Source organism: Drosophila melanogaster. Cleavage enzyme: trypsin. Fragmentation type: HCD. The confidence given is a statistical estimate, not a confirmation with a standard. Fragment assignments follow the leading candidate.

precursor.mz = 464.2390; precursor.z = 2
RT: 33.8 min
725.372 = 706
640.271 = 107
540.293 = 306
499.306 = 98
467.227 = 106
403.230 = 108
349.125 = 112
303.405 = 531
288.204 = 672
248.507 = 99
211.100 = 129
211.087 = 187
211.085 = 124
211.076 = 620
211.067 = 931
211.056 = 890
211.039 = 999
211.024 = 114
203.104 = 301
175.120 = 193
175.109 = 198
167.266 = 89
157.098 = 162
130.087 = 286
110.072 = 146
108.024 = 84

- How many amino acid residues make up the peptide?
  A total of 8 residues.

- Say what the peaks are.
  725.372: y_6 | 288.204: y_2 | 540.293: y_4 | 203.104: b_2 | 175.109: a_2 | 175.120: y_1 | 110.072: imm(H) | 403.230: y_3 | 640.271: b_6

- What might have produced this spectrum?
  TTGQHDLR, probability 99%